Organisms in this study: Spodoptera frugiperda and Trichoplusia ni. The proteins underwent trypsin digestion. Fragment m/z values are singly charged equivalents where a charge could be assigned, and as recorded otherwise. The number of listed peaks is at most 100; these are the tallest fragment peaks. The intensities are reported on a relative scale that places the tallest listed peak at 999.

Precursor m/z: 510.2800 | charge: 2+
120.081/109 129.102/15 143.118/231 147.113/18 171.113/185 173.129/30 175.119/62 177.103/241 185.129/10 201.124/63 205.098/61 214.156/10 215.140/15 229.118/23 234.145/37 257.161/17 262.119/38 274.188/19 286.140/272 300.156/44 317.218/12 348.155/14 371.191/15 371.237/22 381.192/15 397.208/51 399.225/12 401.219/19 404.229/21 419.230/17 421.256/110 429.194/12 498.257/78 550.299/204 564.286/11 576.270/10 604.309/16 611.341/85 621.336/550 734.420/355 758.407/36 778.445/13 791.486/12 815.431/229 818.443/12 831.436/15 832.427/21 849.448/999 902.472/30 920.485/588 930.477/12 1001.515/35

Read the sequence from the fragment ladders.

Taking the precursor at m/z 510.2800 with its charge of 2+, we get a neutral mass of 1018.545 Da.

Beginning at water plus a proton (19.018), read the y ions from the C-terminus:
y1 175.119: +156.101 = R
y2 274.188: +99.069 = V
y3 421.256: +147.068 = F
y4 550.299: +129.043 = E
y5 621.336: +71.037 = A
y6 734.420: +113.084 = L/I
y7 849.448: +115.028 = D
y8 920.485: +71.037 = A
From the final y ion to the whole peptide (MH+): 99.07 = V

The b series goes from the N-terminus, and its starting value is a proton (1.007):
b2 171.113: +170.106 = a gap (could be A + V, or G + L/I, in either order)
b3 286.140: +115.027 = D
b4 399.225: +113.085 = L/I

Peptide match VADLAEFVR; calc. mass 1018.545 Da. The masses do not tell L from I, so that choice is not read from the ladders.

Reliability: 0.99
Peak identities:
mz,ion
849.448,y7
920.485,y8
621.336,y5
734.420,y6
286.140,b3
143.118,a2
550.299,y4
171.113,b2
421.256,y3
120.081,immonium F
201.124,internal-DL-CO
175.119,y1
300.156,internal-ADL
902.472,y8-H2O
229.118,internal-DL
832.427,y7-NH3
404.229,y3-NH3
274.188,y2
257.161,y2-NH3
604.309,y5-NH3
831.436,y7-H2O
371.191,internal-ADLA
348.155,internal-AEF
399.225,b4
185.129,internal-LA